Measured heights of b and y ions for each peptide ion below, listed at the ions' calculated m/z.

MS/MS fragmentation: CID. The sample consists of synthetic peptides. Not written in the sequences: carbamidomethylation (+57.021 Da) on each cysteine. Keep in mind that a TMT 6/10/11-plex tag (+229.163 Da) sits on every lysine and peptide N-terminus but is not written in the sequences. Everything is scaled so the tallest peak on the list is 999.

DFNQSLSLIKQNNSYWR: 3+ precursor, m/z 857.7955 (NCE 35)
345.20 254 b1
361.20 54 y2
484.22 18 y7^2+
492.27 127 b2
524.26 73 y3
606.31 200 b3
611.29 127 y4
662.85 218 y8^2+
719.39 254 y9^2+
725.34 182 y5
734.37 236 b4
775.94 164 y10^2+
802.97 999 b10^2+
819.45 309 y11^2+
821.40 454 b5
839.38 490 y6
867.00 109 b11^2+
875.99 109 y12^2+
919.51 291 y13^2+
924.03 327 b12^2+
934.48 218 b6
967.44 454 y7
981.05 490 b13^2+
983.54 200 y14^2+
1021.52 236 b7
1024.56 200 b14^2+
1040.56 345 y15^2+
1106.09 381 b15^2+
1114.09 527 y16^2+
1134.60 254 b8
1199.13 690 b16^2+
1247.68 200 b9
1324.70 291 y8
1437.78 109 y9
1550.86 36 y10
1637.90 54 y11

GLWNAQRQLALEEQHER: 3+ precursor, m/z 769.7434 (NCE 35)
285.14 10 y4^2+
287.19 70 b1
304.16 40 y2
400.28 190 b2
414.19 10 y6^2+
441.22 100 y3
470.73 20 y7^2+
506.25 60 y8^2+
528.30 380 b7^2+
562.79 40 y9^2+
569.28 440 y4
586.36 190 b3
592.33 150 b8^2+
626.82 20 y10^2+
648.87 190 b9^2+
684.39 370 b10^2+
698.32 470 y5
700.40 390 b4
704.87 60 y11^2+
740.93 380 b11^2+
771.44 20 b5
804.42 40 y13^2+
805.45 579 b12^2+
827.36 190 y6
861.44 220 y14^2+
869.98 519 b13^2+
899.49 190 b6
934.00 659 b14^2+
940.45 250 y7
954.48 270 y15^2+
1002.53 330 b15^2+
1011.02 60 y16^2+
1011.49 490 y8
1055.59 20 b7
1067.06 999 b16^2+
1124.57 160 y9
1252.63 160 y10
1296.74 30 b9
1367.77 20 b10
1480.86 30 b11
1609.90 10 b12
1738.94 20 b13

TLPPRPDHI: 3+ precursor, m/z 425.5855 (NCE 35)
132.10 40 y1
269.16 50 y2
331.22 20 b1
367.70 40 y6^2+
384.19 10 y3
397.76 80 b5^2+
416.23 60 y7^2+
444.30 200 b2
446.28 10 b6^2+
481.24 30 y4
503.80 729 b7^2+
541.35 10 b3
572.33 999 b8^2+
734.39 20 y6

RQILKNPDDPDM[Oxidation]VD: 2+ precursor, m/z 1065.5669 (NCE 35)
592.23 60 y5
654.93 10 b7^2+
707.26 20 y6
712.44 240 b8^2+
740.50 10 b4
769.96 999 b9^2+
818.48 30 b10^2+
876.00 240 b11^2+
919.33 20 y8
949.51 20 b12^2+
999.05 40 b13^2+
1033.38 519 y9
1097.76 20 b5
1211.80 30 b6
1423.88 70 b8
1538.91 160 b9

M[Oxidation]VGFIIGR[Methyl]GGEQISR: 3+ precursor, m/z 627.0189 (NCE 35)
262.15 30 y2
375.24 30 y3
377.21 60 b1
458.75 20 y8^2+
476.27 30 b2
487.26 70 y9^2+
503.29 390 y4
533.30 70 b3
543.80 30 y10^2+
567.34 160 b8^2+
595.85 80 b9^2+
600.35 999 y11^2+
632.34 20 y5
673.88 90 y12^2+
680.36 210 b4
689.36 589 y6
702.39 230 y13^2+
746.38 420 y7
751.93 400 y14^2+
752.91 290 b12^2+
793.45 400 b5
809.45 290 b13^2+
852.97 330 b14^2+
906.53 70 b6
916.50 20 y8
963.55 40 b7

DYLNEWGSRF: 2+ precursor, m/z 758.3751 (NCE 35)
322.19 20 y2
345.20 290 b1
409.22 20 y3
448.21 10 y7^2+
466.24 50 y4
504.75 10 y8^2+
508.26 170 b2
586.28 30 y9^2+
621.34 210 b3
652.32 689 y5
675.84 999 b9^2+
735.39 430 b4
781.36 60 y6
864.43 729 b5
895.41 170 y7
1008.49 130 y8
1050.51 170 b6
1107.53 90 b7
1171.55 350 y9
1194.56 80 b8

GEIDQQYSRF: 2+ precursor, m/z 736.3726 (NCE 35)
287.19 20 b1
322.19 10 y2
409.22 20 y3
416.23 140 b2
472.22 20 y7^2+
529.32 110 b3
572.28 70 y4
593.28 30 y9^2+
644.35 999 b4
653.83 30 b9^2+
700.34 30 y5
772.40 60 b5
828.40 549 y6
900.46 90 b6
943.43 40 y7
1056.51 40 y8
1063.53 30 b7
1150.56 10 b8

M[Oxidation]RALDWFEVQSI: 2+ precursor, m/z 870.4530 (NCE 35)
647.83 400 b8^2+
697.36 266 b9^2+
717.43 67 b4
761.39 999 b10^2+
804.91 533 b11^2+
832.45 666 b5
908.45 200 y7
1165.60 67 b7
1294.65 67 b8
1393.71 133 b9

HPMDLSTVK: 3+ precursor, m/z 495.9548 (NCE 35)
288.70 59 y3^2+
298.16 29 b3^2+
355.68 793 b4^2+
367.23 206 b1
376.28 999 y1
412.22 793 b5^2+
446.27 411 y6^2+
455.74 500 b6^2+
464.28 59 b2
475.34 793 y2
506.26 147 b7^2+
555.79 206 b8^2+
560.32 118 y8^2+
576.39 382 y3
595.32 59 b3
663.42 294 y4
710.35 118 b4
776.51 29 y5
823.43 118 b5
910.47 29 b6

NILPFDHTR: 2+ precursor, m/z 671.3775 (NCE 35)
276.17 20 y2
344.21 210 b1
413.23 939 y3
457.30 330 b2
528.25 30 y4
533.80 40 b7^2+
570.38 500 b3
584.32 160 b8^2+
772.37 390 y6
814.50 30 b5
885.46 200 y7
929.53 999 b6
998.54 100 y8
1066.59 30 b7
1167.64 30 b8

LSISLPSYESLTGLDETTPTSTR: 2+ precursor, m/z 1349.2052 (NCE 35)
430.29 90 b2
543.37 170 b3
561.30 100 y5
630.40 430 b4
662.35 30 y6
743.49 450 b5
763.39 130 y7
840.54 20 b6
892.44 579 y8
927.57 30 b7
977.97 20 y18^2+
1007.46 130 y9
1090.63 60 b8
1120.55 40 y10
1177.57 200 y11
1219.68 190 b9
1278.62 190 y12
1306.71 60 b10
1391.70 60 y13
1419.79 40 b11
1478.73 220 y14
1520.84 110 b12
1577.86 20 b13
1607.78 110 y15
1690.95 50 b14
1770.84 50 y16
1805.97 230 b15
1857.87 60 y17
1935.02 40 b16
1954.92 999 y18